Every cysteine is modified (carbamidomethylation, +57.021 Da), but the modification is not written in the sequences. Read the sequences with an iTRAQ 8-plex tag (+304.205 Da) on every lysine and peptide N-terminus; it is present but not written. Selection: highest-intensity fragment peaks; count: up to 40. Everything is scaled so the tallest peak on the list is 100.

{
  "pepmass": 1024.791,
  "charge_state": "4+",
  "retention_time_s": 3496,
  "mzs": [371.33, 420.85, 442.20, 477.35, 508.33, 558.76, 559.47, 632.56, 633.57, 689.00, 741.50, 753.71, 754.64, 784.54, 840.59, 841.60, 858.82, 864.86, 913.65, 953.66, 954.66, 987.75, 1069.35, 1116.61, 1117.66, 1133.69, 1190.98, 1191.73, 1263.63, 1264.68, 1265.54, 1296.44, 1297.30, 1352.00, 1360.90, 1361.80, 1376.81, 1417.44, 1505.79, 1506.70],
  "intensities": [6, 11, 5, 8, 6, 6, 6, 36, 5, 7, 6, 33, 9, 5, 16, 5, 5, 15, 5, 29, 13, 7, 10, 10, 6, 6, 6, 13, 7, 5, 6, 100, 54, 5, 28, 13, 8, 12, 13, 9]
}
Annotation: 508.33 = y2 +GK | 784.54 = y4 +FE | 913.65 = y5 +E | 987.75 = y11(2+) | 1069.35 = y12(2+) +Y | 1296.44 = y16(2+) | 864.86 = y16(3+) | 1360.90 = y17(2+) +E | 1417.44 = y18(2+) +I | 442.20 = b1 +H | 741.50 = b4 +GLE | 371.33 = b4(2+) | 840.59 = b5 +V | 420.85 = b5(2+) | 953.66 = b6 +I | 477.35 = b6(2+) | 1116.61 = b7 +Y | 558.76 = b7(2+) | 1263.63 = b8 +M(+15.99) | 632.56 = b8(2+) | 1376.81 = b9 +I | 689.00 = b9(2+) | 1505.79 = b10 +E | 753.71 = b10(2+) | 1191.73 = b17(2+) | 841.60 = b5 13C | 954.66 = b6 13C | 1117.66 = b7 13C | 1264.68 = b8 13C | 1506.70 = b10 13C
Best hit: HGLEVIYM(+15.99)IEPIDEYCVQQLKEFEGK
Reliability: very strong
Modified residues: oxidation on M8
Theoretical neutral mass: 4095.1465 Da
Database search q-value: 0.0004
Neutral mass: 4095.135 Da
Order not shown by the fragments: G2-E4, P11-E14, C16-V17, Q18-K21, F23-E24, G25-K26

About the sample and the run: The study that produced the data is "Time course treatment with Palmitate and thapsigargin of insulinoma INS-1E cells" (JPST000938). The sample is from Rattus rattus. Experimental condition: material: INS-1E insulinoma cells; strain: INS-1E. Proteins were cut into peptides with trypsin. Mass spectrometer: LTQ Orbitrap Velos. Fragmentation method: CID. Fragments were measured at unit resolution, so match them within 0.5 m/z.